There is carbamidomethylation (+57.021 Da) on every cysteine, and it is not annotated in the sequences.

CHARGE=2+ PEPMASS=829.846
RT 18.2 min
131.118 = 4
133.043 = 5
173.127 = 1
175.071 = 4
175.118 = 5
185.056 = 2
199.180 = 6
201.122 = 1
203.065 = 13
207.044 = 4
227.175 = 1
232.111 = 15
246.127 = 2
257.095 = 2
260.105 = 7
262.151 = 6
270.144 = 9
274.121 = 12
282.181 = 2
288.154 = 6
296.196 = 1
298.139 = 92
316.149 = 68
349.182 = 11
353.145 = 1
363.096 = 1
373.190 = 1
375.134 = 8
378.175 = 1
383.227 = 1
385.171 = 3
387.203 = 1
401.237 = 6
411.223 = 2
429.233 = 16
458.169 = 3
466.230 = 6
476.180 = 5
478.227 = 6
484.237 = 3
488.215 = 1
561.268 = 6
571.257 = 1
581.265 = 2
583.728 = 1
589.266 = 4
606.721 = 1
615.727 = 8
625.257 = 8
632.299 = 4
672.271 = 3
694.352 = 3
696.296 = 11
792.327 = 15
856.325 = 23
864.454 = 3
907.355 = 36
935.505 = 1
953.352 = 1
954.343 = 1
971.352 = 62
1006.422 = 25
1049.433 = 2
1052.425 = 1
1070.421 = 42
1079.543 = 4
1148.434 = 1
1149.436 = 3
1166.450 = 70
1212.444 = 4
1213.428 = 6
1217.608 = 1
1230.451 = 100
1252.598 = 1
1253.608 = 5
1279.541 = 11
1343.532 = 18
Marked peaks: y1 +R = 175.118, y2 +S = 262.151, y3 +S = 349.182, y4 +E = 478.227, y5 +M[Oxidation] = 625.257, y6 +A = 696.296, y7 +C = 856.325, y8 +D = 971.352, y9 +V = 1070.421, y10 +C = 1230.451, y10++ = 615.727, y11 +I = 1343.532, y11++ = 672.271, b2 +DS = 203.065, b3 +L = 316.149, b4 +I = 429.233, b5 +C = 589.266, y6-CH4SO = 632.299, y7-CH4SO = 792.327, y8-CH4SO = 907.355, y9-CH4SO = 1006.422, y10-CH4SO = 1166.450, y10-H2O = 1212.444, y10-NH3 = 1213.428, y10-CH4SO++ = 583.728, y10-H2O++ = 606.721, y11-CH4SO = 1279.541, b2-H2O = 185.056, b3-H2O = 298.139, b4-H2O = 411.223, b5-H2O = 571.257, a2 = 175.071, a3 = 288.154, a4 = 401.237, a5 = 561.268, internal-SL-CO = 173.127, internal-LI-CO = 199.180, internal-SL = 201.122, internal-LI = 227.175, internal-CV-CO = 232.111, internal-IC-CO = 246.127, internal-CV = 260.105, internal-IC = 274.121, internal-ICV = 373.190, internal-CVD = 375.134, internal-LIC = 387.203, internal-ICVD = 488.215, imm. C(cam) = 133.043
Peptide call: DSLICVDCAM[Oxidation]ESSR (secure)
Chemical formula: C63H107N19O27S3
Bonds covered: 12 of 13
Protein's organism: Homo sapiens
Precursor neutral mass: 1657.677 Da
Stretches of unproven order: D1-S2

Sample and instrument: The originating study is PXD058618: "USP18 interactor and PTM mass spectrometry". Organism(s): Homo sapiens. HEK293T cells transfected with USP18 ± 6HF-ISG15; anti-FLAG IP, SDS-PAGE, USP18 band excised, in-gel trypsin digest, C18 desalting; Easy nLC 1200, EasySpray C18 45 min gradient, Q Exactive HF DDA top15 HCD. Sample details: strain: HEK293T; material: cells (immunoprecipitate gel band); extract: anti-FLAG immunoprecipitation. Digestion protease: trypsin. Note that the data were acquired on Q Exactive HF with HCD fragmentation.